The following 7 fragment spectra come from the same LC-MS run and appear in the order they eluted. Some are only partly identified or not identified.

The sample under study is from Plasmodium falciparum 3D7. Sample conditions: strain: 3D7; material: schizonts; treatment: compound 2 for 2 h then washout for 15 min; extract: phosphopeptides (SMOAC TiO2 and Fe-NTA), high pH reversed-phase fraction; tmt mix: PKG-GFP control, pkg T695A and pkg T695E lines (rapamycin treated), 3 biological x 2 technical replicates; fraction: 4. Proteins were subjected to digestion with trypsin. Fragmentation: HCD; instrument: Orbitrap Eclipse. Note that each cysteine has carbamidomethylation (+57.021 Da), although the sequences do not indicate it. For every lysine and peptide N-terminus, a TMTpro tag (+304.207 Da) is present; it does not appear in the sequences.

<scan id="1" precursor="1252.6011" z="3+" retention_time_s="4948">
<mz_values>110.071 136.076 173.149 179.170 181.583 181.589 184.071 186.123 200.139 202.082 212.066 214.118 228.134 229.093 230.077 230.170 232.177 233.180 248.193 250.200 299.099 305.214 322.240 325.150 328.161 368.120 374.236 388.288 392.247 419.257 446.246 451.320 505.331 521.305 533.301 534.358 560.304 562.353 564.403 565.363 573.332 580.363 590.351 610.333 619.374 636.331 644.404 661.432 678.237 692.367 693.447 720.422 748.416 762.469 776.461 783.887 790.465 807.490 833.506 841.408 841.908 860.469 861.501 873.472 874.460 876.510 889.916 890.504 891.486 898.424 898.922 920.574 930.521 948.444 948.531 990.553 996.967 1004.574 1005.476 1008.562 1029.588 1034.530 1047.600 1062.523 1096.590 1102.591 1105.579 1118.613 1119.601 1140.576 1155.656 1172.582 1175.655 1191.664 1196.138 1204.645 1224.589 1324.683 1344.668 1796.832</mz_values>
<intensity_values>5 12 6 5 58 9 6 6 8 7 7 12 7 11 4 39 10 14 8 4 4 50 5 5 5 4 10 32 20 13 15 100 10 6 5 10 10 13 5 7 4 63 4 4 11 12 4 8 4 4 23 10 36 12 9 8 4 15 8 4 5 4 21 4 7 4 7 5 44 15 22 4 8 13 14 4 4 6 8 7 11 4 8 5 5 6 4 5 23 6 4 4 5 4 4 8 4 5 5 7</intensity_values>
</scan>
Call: REVSDLNTYS[+79.9663]DNDVNVNINNSSNNIEK
Conf.: strong
Other possibilities: none
Modifications: phosphorylation on S10
Precursor error: -3.1 ppm
Protein match: GPN-loop GTPase 1 (PF3D7_1201500, Q8I630)
Marked peaks:
| m/z | ion |
|---|---|
| 136.076 | imm Y |
| 305.214 | tag ion |
| 328.161 | NVN internal |
| 446.246 | b5^2 |
| 451.320 | y1 |
| 562.353 | y2-18 |
| 573.332 | b2-17 |
| 580.363 | y2 |
| 610.333 | b8^2 |
| 661.432 | a3 |
| 693.447 | y3 |
| 776.461 | b4 |
| 783.887 | b11-98^2 |
| 790.465 | y4-17 |
| 807.490 | y4 |
| 873.472 | b5-18 |
| 874.460 | b5-17 |
| 891.486 | b5 |
| 898.424 | b13-98^2 |
| 898.922 | b13-98^2 iso1 |
| 990.553 | y6-18 |
| 1004.574 | b6 |
| 1008.562 | y6 |
| 1118.613 | b7 |

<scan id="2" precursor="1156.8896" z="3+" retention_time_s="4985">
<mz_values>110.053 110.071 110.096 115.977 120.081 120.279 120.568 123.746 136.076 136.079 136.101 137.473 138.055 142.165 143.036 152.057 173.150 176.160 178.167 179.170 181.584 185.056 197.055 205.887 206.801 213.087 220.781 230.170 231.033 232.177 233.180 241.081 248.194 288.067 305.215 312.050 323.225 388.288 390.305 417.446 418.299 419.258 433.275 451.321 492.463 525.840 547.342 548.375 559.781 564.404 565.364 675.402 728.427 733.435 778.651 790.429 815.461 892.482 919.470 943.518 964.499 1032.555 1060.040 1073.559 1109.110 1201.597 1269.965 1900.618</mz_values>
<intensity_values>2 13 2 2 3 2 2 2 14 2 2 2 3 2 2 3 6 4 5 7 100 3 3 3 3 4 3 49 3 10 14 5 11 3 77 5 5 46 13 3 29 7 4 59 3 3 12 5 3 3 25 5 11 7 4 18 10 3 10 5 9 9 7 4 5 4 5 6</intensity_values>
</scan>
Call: LEQDELKYS[+79.9663]DDENEEQSYNK
Conf.: weak
Other possibilities: LEQDELKY[+79.9663]SDDENEEQSYNK (very weak); LEQDEIKY[+79.9663]SDDENEEQSYNK (very weak)
Marked peaks under the best match:
| m/z | ion |
|---|---|
| 136.076 | imm Y |
| 305.215 | tag ion |
| 390.305 | a1 |
| 418.299 | b1 |
| 451.321 | y1 |
| 547.342 | b2 |
| 565.364 | y2 |
| 675.402 | b3 |
| 728.427 | y3 |
| 790.429 | b4 |
| 815.461 | y4 |
| 919.470 | b5 |
| 943.518 | y5 |
| 1032.555 | b6 |
| 1201.597 | y7 |

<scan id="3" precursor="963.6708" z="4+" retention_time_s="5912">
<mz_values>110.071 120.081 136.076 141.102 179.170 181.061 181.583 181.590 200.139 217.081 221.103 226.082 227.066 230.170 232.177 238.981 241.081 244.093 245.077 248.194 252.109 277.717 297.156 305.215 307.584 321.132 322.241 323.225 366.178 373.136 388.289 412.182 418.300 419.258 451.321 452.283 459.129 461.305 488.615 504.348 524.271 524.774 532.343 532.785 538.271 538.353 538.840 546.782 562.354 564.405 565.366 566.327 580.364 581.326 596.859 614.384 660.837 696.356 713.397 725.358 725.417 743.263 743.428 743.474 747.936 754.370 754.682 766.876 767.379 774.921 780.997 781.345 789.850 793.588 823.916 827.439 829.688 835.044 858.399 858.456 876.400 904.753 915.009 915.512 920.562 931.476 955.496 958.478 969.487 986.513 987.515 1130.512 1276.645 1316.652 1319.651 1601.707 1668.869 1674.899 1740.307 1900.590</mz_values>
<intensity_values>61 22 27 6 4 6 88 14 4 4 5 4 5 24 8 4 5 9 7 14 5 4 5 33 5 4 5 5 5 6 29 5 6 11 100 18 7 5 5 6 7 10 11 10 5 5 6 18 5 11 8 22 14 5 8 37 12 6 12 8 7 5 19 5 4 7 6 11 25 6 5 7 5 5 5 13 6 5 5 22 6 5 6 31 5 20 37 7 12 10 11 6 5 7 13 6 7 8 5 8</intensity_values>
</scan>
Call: FNFNQHIDET[+79.9663]IHNS[+79.9663]CDENSVQDEYK
Conf.: moderate
Other possibilities: FNFNQHIDET[+79.9663]IHNSCDENS[+79.9663]VQDEYK (very weak); FNFNQHIDETIHNS[+79.9663]CDENS[+79.9663]VQDEYK (very weak)
Localization is not certain.
Protein match: Uncharacterized protein (PF3D7_0703900, A0A143ZY62)
Marked peaks under the best match:
| m/z | ion |
|---|---|
| 110.071 | imm H |
| 120.081 | imm F |
| 136.076 | imm Y |
| 217.081 | DE-28 internal |
| 226.082 | EN-18 internal |
| 227.066 | DE-18 internal |
| 244.093 | EN internal |
| 245.077 | DE internal |
| 252.109 | HN internal |
| 305.215 | tag ion |
| 366.178 | HID internal |
| 373.136 | QDE internal |
| 451.321 | y1 |
| 452.283 | b1 |
| 538.271 | b6-17^2 |
| 546.782 | b6^2 |
| 566.327 | b2 |
| 614.384 | y2 |
| 660.837 | b8^2 |
| 713.397 | b3 |
| 725.358 | b9^2 |
| 725.417 | y3-18 |
| 743.428 | y3 |
| 766.876 | b10-98^2 |
| 827.439 | b4 |
| 858.456 | y4 |
| 955.496 | b5 |
| 969.487 | y5-17 |
| 986.513 | y5 |
| 987.515 | y5 iso1 |

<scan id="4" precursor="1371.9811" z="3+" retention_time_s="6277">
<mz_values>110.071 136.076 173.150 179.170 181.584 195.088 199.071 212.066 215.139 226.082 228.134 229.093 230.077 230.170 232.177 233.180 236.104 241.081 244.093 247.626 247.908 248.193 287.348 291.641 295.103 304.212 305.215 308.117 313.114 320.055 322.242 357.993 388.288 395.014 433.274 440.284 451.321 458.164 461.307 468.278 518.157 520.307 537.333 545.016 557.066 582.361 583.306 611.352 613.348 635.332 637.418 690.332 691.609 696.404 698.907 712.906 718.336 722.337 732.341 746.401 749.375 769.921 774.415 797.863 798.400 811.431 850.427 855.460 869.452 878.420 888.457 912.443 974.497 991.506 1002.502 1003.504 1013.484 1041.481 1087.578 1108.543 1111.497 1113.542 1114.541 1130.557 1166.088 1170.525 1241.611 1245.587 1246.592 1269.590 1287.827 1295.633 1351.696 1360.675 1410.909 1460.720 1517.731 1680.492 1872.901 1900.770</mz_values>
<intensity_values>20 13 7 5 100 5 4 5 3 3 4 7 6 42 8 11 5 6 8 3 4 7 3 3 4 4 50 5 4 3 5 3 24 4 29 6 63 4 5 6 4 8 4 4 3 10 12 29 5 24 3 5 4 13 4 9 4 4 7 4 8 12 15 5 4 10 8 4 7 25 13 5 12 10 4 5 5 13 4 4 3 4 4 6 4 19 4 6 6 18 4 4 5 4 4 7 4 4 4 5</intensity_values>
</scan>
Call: QSDNEIKDS[+79.9663]EPS[+79.9663]SENLLTLDQNNYCK
Conf.: very weak
Other possibilities: QSDNEIKDS[+79.9663]EPSS[+79.9663]ENLLTLDQNNYCK (very weak); QSDNEIKDSEPS[+79.9663]S[+79.9663]ENLLTLDQNNYCK (very weak); QSDNEIKDS[+79.9663]EPSSENLLT[+79.9663]LDQNNYCK (very weak)
Localization is not certain.
Marked peaks under the best match:
| m/z | ion |
|---|---|
| 136.076 | imm Y |
| 305.215 | tag ion |
| 433.274 | b1 |
| 451.321 | y1 |
| 520.307 | b2 |
| 611.352 | y2 |
| 635.332 | b3 |
| 749.375 | b4 |
| 769.921 | b8^2 |
| 774.415 | y3 |
| 850.427 | a5 |
| 878.420 | b5 |
| 888.457 | y4 |
| 991.506 | b6 |
| 1002.502 | y5 |
| 1003.504 | y5 iso1 |
| 1113.542 | y6-17 |
| 1114.541 | y6-17 iso1 |
| 1130.557 | y6 |
| 1245.587 | y7 |
| 1246.592 | y7 iso1 |

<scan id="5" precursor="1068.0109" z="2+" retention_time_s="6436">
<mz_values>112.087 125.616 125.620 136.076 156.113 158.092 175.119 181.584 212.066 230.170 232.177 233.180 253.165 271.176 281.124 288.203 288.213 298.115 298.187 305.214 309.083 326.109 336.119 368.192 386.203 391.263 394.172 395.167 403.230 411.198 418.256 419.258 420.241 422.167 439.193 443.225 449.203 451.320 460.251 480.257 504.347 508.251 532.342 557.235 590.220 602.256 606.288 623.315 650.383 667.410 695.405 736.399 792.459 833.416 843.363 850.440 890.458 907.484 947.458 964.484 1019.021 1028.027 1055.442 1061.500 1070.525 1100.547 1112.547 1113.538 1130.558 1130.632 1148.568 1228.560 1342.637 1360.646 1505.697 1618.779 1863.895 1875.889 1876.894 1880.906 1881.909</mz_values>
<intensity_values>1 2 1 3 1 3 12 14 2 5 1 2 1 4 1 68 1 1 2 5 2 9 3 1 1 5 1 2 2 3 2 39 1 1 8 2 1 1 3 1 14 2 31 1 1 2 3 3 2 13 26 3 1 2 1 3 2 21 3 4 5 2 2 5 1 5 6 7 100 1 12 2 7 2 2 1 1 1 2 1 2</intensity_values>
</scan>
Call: NLYPDPS[+79.9663]NNLYGDLR
Conf.: very strong
Other possibilities: none
Modifications: phosphorylation on S7
Precursor error: +0.7 ppm
Protein match: Coronin (PF3D7_1251200, Q8I4S2)
Marked peaks:
| m/z | ion |
|---|---|
| 112.087 | imm R-17 |
| 136.076 | imm Y |
| 158.092 | y1-17 |
| 175.119 | y1 |
| 271.176 | y2-17 |
| 288.203 | y2 |
| 305.214 | tag ion |
| 336.119 | YGD internal |
| 386.203 | y3-17 |
| 391.263 | a1 |
| 403.230 | y3 |
| 419.258 | b1 |
| 443.225 | y4-17 |
| 449.203 | LYGD internal |
| 460.251 | y4 |
| 504.347 | a2 |
| 532.342 | b2 |
| 557.235 | y9-18^2 |
| 606.288 | y5-17 |
| 623.315 | y5 |
| 667.410 | a3 |
| 695.405 | b3 |
| 736.399 | y6 |
| 792.459 | b4 |
| 833.416 | y7-17 |
| 850.440 | y7 |
| 890.458 | b5-17 |
| 907.484 | b5 |
| 947.458 | y8-17 |
| 964.484 | y8 |
| 1019.021 | prec-98^2 |
| 1130.558 | y10-98 |
| 1342.637 | y12-98 |
| 1505.697 | y13-98 |
| 1618.779 | y14-98 |

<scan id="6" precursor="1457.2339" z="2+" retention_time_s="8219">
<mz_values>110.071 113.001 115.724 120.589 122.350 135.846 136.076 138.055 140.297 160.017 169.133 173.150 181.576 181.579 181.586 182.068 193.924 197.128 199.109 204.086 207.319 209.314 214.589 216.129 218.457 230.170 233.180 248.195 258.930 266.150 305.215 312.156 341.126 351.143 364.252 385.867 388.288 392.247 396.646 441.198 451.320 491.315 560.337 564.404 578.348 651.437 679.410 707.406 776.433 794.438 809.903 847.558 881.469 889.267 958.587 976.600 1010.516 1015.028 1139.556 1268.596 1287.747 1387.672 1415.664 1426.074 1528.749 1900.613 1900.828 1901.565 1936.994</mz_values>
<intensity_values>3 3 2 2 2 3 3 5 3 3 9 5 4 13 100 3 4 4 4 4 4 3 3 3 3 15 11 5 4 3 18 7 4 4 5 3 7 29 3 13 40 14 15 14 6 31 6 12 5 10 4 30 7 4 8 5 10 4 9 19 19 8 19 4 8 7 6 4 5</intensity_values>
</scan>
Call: SVSFS[+79.9663]SEEEFIPVDEPVSLK
Conf.: weak
Other possibilities: SVS[+79.9663]FSSEEEFIPVDEPVSLK (very weak); SVSFSS[+79.9663]EEEFIPVDEPVSLK (very weak)
Localization is not certain.
Protein match: Ribosome quality control complex subunit 2 (PF3D7_1202600, A0A144A0J9)
Marked peaks under the best match:
| m/z | ion |
|---|---|
| 169.133 | PV-28 internal |
| 197.128 | PV internal |
| 305.215 | tag ion |
| 312.156 | PVD internal |
| 364.252 | a1 |
| 392.247 | b1 |
| 441.198 | PVDE internal |
| 451.320 | y1 |
| 491.315 | b2 |
| 560.337 | b3-18 |
| 564.404 | y2 |
| 578.348 | b3 |
| 651.437 | y3 |
| 707.406 | b4-18 |
| 794.438 | b5-98 |
| 847.558 | y5 |
| 881.469 | b6-98 |
| 958.587 | y6-18 |
| 976.600 | y6 |
| 1010.516 | b7-98 |
| 1139.556 | b8-98 |
| 1268.596 | b9-98 |
| 1287.747 | y9 |
| 1415.664 | b10-98 |
| 1528.749 | b11-98 |

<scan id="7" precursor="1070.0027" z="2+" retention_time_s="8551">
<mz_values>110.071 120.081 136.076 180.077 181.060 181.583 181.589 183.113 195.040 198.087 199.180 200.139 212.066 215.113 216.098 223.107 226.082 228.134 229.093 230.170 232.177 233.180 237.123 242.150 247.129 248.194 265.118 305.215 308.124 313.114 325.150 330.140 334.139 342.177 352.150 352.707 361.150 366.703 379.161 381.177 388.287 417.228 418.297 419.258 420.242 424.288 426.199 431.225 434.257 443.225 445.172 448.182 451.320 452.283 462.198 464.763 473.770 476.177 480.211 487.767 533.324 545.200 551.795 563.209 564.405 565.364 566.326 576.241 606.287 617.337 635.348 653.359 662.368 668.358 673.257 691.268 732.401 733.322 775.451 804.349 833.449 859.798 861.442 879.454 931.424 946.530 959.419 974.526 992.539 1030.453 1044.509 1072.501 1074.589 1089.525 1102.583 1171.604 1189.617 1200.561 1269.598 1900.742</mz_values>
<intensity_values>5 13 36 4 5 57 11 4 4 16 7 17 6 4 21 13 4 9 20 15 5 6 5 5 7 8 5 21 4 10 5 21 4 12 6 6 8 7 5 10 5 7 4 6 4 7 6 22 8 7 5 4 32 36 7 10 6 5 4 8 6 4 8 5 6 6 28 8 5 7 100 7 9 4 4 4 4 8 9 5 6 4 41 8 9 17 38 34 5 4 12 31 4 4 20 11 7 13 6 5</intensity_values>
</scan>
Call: FNS[+79.9663]PEIQSYTNNILD
Conf.: very strong
Other possibilities: none
Modifications: phosphorylation on S3
Precursor error: +0.7 ppm
Protein match: N-acetyltransferase, GNAT family, putative (PF3D7_1437000, Q8IL96)
Marked peaks:
| m/z | ion |
|---|---|
| 120.081 | imm F |
| 136.076 | imm Y |
| 247.129 | y2 |
| 305.215 | tag ion |
| 330.140 | TNN internal |
| 334.139 | SYT-18 internal |
| 342.177 | NNI internal |
| 352.150 | SYT internal |
| 361.150 | QSY-18 internal |
| 379.161 | QSY internal |
| 424.288 | a1 |
| 443.225 | TNNI internal |
| 452.283 | b1 |
| 480.211 | QSYT internal |
| 566.326 | b2 |
| 635.348 | b3-98 |
| 732.401 | b4-98 |
| 733.322 | b3 |
| 861.442 | b5-98 |
| 931.424 | a5 |
| 959.419 | b5 |
| 974.526 | b6-98 |
| 1044.509 | a6 |
| 1072.501 | b6 |
| 1102.583 | b7-98 |
| 1189.617 | b8-98 |
| 1200.561 | b7 |